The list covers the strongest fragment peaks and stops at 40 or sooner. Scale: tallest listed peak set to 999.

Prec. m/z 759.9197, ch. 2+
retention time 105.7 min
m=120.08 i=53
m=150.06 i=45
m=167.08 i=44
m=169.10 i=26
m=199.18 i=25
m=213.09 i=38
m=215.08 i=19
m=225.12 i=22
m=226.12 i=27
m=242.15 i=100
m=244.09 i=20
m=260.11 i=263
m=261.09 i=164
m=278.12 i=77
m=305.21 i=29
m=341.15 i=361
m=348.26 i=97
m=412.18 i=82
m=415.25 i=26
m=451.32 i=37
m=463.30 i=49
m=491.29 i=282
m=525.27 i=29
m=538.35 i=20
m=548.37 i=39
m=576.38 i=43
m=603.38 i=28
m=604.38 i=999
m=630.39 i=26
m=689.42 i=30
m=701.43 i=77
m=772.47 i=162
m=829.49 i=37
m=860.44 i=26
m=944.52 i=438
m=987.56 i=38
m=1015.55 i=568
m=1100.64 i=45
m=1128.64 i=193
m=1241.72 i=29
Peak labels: y1 at 150.06; internal-PA at 169.10; internal-PAG at 226.12; internal-LQ at 242.15; internal-AGD at 244.09; y2-H2O at 260.11; y2-NH3 at 261.09; y2 at 278.12; whole tag at 305.21; internal-PAGD at 341.15; internal-PAGDA at 412.18; a1 at 463.30; b1 at 491.29; internal-PAGDAL at 525.27; a2 at 576.38; b2 at 604.38; b3 at 701.43; b4 at 772.47; b5 at 829.49; b6 at 944.52; a7 at 987.56; b7 at 1015.55; a8 at 1100.64; b8 at 1128.64; b9 at 1241.72
Peptide: (tmtpro)-WLPAGDALLQM (confidence 99%)
Molecular formula: C64[13C]7H112N14[15N]2O18S
Theoretical neutral mass: 1517.8237 Da
Share of listed intensity explained: 89%
Bonds covered: 10 of 10
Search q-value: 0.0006
Protein's organism: Rattus norvegicus
Precursor neutral mass: 1517.825 Da
Cleavage: one end was not made by the enzyme
Order not fixed by the main ion series: none

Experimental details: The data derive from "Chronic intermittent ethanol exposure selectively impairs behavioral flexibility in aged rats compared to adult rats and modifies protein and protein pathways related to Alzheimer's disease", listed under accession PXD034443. Species sampled: Rattus norvegicus. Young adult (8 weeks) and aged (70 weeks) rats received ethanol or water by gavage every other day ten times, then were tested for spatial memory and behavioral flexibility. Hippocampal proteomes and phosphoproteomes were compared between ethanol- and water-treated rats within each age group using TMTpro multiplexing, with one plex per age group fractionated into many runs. Recorded for this sample: material: hippocampus; time: aged (70 weeks old at start); tmt mix: ethanol gavage and water gavage rats; fraction: 11. The digest was prepared with trypsin. The measurements were made on Q Exactive HF.